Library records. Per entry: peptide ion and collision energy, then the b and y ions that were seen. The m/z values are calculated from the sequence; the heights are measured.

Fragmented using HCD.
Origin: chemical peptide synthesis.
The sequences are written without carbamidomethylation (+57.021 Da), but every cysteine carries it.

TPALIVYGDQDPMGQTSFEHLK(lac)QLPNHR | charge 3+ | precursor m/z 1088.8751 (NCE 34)
- 175.119[39] (y1+)
- 199.108[24] (b2+)
- 270.145[88] (b3+)
- 312.178[9] (y2+)
- 383.229[85] (b4+)
- 426.221[2] (y3+)
- 496.313[50] (b5+)
- 523.274[90] (y4+)
- 595.381[17] (b6+)
- 607.841[4] (y9++)
- 636.358[28] (y5+)
- 758.445[3] (b7+)
- 764.416[25] (y6+)
- 839.937[3] (y13++)
- 932.477[9] (y15++)
- 964.532[34] (y7+)
- 1046.523[100] (y17++)
- 1058.552[4] (b10+)
- 1077.616[23] (y8+)
- 1104.037[7] (y18++)
- 1151.046[4] (b21++)
- 1168.066[5] (y19++)
- 1173.579[2] (b11+)
- 1214.675[26] (y9+)
- 1225.579[4] (y20++)
- 1254.090[14] (y21++)
- 1335.622[23] (y22++)
- 1343.718[14] (y10+)
- 1385.156[19] (y23++)
- 1441.698[10] (y24++)
- 1490.786[6] (y11+)
- 1577.818[12] (y12+)
- 1678.866[10] (y13+)
- 1863.946[4] (y15+)

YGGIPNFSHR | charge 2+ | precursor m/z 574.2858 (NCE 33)
- 175.119[18] (y1+)
- 221.092[11] (b2+)
- 278.114[41] (b3+)
- 312.178[3] (y2+)
- 379.191[14] (y6++)
- 391.198[2] (b4+)
- 399.210[4] (y3+)
- 546.278[5] (y4+)
- 660.321[6] (y5+)
- 757.374[100] (y6+)
- 927.480[6] (y8+)
- 984.501[8] (y9+)

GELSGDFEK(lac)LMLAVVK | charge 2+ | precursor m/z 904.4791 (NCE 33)
- 147.113[39] (y1+)
- 187.071[100] (b2+)
- 246.181[59] (y2+)
- 300.155[41] (b3+)
- 345.250[35] (y3+)
- 387.187[20] (b4+)
- 416.287[64] (y4+)
- 444.209[3] (b5+)
- 487.309[3] (y8++)
- 529.371[47] (y5+)
- 559.236[7] (b6+)
- 574.777[1] (b10++)
- 625.365[3] (y10++)
- 660.411[62] (y6+)
- 706.304[3] (b7+)
- 773.495[61] (y7+)
- 811.447[1] (y14++)
- 835.347[3] (b8+)
- 973.611[58] (y8+)
- 1035.463[5] (b9+)
- 1102.654[51] (y9+)
- 1148.547[4] (b10+)
- 1249.722[36] (y10+)
- 1279.588[3] (b11+)
- 1364.749[17] (y11+)
- 1421.771[38] (y12+)
- 1463.709[1] (b13+)
- 1508.803[35] (y13+)
- 1621.887[4] (y14+)